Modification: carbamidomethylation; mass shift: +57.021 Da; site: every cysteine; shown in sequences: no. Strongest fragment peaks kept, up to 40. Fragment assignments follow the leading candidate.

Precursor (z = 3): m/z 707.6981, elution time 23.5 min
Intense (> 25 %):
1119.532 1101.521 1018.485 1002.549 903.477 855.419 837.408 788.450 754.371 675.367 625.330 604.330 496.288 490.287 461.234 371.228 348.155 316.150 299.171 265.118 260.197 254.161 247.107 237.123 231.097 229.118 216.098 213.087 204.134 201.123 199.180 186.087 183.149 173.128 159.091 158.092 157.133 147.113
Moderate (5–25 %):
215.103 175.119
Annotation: 147.113 = y1 | 260.197 = y2 | 490.287 = y4 | 604.330 = y5 | 675.367 = y6 | 788.450 = y7 | 903.477 = y8 | 254.161 = b2 | 496.288 = b4 | 371.228 = y3-H2O | 175.119 = b3-H2O++ | 299.171 = internal LAN
Best hit: RPLEDETYTIDLANTEIK
Confidence: very high, 98%
Precursor mass error: +4.1 ppm | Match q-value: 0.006 | Measured neutral mass: 2120.072 Da | Stretches of unproven order: R1-P2, L3-E4, D5-I10, T15-E16

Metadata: Protease: trypsin. Fragment spectra were generated by HCD and measured on Q Exactive.